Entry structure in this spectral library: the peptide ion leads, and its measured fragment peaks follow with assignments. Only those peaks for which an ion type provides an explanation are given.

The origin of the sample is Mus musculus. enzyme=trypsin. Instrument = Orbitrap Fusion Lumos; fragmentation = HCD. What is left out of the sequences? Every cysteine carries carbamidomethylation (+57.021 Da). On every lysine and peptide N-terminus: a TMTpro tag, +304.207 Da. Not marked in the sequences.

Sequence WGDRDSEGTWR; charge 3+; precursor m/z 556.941
112.09/13 [imm(R-NH3)]
158.09/19 [y1-NH3+]
159.09/78 [imm(W)]
175.12/100 [y1+]
305.21/27 [intact tag]
344.17/21 [y2-NH3+]
361.20/14 [y2+]
467.74/19 [b5++]
491.30/16 [b1+]
495.23/15 [y8-NH3++]
502.24/26 [y4-NH3+]
503.74/74 [y8++]
519.27/63 [y4+]
550.94/15 [p-H2O+++]
575.78/13 [b7++]
604.29/15 [b8++]
648.31/17 [y5+]
654.81/29 [b9++]
663.34/29 [b3+]
735.34/61 [y6+]
850.37/33 [y7+]
1161.49/30 [y10-NH3+]
How sure: 99%

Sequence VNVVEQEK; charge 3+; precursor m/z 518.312
101.07/3 [imm(Q)]
102.06/5 [imm(E)]
201.12/2 [VE-CO internal]
226.16/2 [y1++]
229.12/3 [VE internal]
230.11/1 [EQ-CO internal]
240.10/13 [EQ-H2O internal]
258.11/5 [EQ internal]
281.68/4 [y2-H2O++]
305.21/7 [intact tag]
345.71/9 [y3-H2O++]
376.29/4 [a1+]
404.28/19 [b1+]
410.72/1 [y4-NH3++]
451.32/48 [y1+]
490.33/5 [a2+]
562.35/8 [y2-H2O+]
580.36/31 [y2+]
589.40/22 [a3+]
617.39/100 [b3+]
688.47/3 [a4+]
690.41/3 [y3-H2O+]
691.40/12 [y3-NH3+]
708.42/13 [y3+]
716.46/24 [b4+]
817.51/1 [a5+]
819.45/7 [y4-H2O+]
820.45/3 [y4-NH3+]
837.46/15 [y4+]
845.51/11 [b5+]
How sure: 99%